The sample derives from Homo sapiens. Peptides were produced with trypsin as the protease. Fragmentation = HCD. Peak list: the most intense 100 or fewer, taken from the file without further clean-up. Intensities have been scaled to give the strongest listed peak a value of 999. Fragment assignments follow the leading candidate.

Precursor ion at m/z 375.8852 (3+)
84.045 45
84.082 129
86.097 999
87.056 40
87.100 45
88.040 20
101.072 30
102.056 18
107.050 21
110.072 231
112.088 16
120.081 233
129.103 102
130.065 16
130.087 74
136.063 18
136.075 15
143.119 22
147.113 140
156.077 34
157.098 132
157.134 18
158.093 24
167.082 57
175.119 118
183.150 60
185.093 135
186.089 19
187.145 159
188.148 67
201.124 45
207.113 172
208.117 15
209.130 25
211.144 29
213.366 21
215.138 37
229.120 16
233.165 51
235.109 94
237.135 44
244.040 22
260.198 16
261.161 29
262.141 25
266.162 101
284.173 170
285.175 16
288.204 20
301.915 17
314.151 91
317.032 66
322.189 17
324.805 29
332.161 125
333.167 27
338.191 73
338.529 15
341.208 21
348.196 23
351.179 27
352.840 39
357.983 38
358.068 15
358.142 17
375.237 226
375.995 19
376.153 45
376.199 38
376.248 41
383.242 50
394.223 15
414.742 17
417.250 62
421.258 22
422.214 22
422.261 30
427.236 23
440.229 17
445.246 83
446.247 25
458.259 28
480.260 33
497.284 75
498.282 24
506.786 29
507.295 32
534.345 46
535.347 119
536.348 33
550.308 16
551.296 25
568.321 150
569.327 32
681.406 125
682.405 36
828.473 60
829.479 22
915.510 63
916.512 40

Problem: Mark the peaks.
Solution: y1 = 147.11, y2 = 284.17, y3 = 383.24, y4 = 497.28, y5 = 568.32, y6 = 681.41, y6++ = 341.21, y7 = 828.47, y7++ = 414.74, y8 = 915.51, y8++ = 458.26, y9++ = 506.79, y9+++ = 338.19, b2 = 211.14, b4 = 445.25, y1-H2O = 129.10, y1-NH3 = 130.09, y2-H2O = 266.16, y4-NH3 = 480.26, y5-NH3 = 551.30, b4-H2O = 427.24, a2 = 183.15, a4 = 417.25, internal PS-CO = 157.10, internal AN-CO = 158.09, internal PS-H2O = 167.08, internal PS = 185.09, internal AN = 186.09, internal SF-CO = 207.11, internal FL-CO = 233.17, internal SF = 235.11, internal VH = 237.14, internal FL = 261.16, internal PSF-H2O = 314.15, internal PSF = 332.16, internal SFL = 348.20, internal NVH = 351.18, internal ANVH = 422.21, immonium K-NH3 = 84.08, immonium L/I = 86.10, immonium N = 87.06, immonium H = 110.07, immonium F = 120.08, immonium L/I M+1 = 87.10, internal SF-CO M+1 = 208.12, y2 M+1 = 285.18, internal PSF M+1 = 333.17, b4 M+1 = 446.25, y5 M+1 = 569.33, y6 M+1 = 682.41, y7 M+1 = 829.48, y8 M+1 = 916.51

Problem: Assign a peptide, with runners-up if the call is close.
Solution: LPSFLANVHK (99%)